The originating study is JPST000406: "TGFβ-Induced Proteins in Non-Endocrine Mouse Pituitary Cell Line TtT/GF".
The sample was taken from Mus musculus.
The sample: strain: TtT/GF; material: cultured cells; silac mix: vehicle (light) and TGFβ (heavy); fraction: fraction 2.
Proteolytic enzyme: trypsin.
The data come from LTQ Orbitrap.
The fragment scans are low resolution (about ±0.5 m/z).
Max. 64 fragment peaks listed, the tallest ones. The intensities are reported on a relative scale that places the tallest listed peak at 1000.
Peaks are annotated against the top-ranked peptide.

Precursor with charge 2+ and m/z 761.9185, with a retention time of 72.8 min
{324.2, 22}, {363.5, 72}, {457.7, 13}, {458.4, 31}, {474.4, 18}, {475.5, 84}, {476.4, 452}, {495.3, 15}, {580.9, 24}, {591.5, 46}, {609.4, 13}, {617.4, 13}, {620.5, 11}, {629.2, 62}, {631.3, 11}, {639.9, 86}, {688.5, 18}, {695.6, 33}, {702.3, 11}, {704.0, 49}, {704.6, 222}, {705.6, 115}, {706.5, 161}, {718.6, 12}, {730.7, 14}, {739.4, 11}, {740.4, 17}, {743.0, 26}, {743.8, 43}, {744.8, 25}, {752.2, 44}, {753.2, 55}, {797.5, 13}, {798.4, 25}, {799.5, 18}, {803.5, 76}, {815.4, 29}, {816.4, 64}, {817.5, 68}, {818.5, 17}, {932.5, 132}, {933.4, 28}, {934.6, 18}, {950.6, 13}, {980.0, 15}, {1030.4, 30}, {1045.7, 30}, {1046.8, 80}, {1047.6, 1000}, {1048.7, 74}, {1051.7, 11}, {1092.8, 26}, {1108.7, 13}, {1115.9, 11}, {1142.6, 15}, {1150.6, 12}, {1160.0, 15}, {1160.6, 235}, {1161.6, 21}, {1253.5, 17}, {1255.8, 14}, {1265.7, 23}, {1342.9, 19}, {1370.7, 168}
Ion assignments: 363.5 (y3 +PIK(+6.02)) | 476.4 (y4 +L) | 591.5 (y5 +D) | 817.5 (y7 +PE) | 1092.8 (y9 +LR(+6.02)) | 639.9 (y10++ +W) | 704.6 (y11++ +E) | 706.5 (b5) | 803.5 (b6 +P) | 932.5 (b7 +E) | 1047.6 (b8 +D) | 1160.6 (b9 +L) | 580.9 (b9++) | 1370.7 (b11 +PI) | 458.4 (y4-H2O) | 695.6 (y11-H2O++) | 753.2 (parent-H2O++) | 818.5 (y7 isotope) | 933.4 (b7 isotope) | 1048.7 (b8 isotope) | 1161.6 (b9 isotope)
First choice: DEWLR(+6.02)PEDLPIK(+6.02)
Est. probability: 99%
Calculated mass: 1521.8230 Da
Precursor mass error: -0.4 ppm
Matched intensity: 73%
Bonds covered: 9 of 11
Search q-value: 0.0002
Protein: Serine--tRNA ligase, cytoplasmic (Sars1, P26638)
Position in protein: 282-293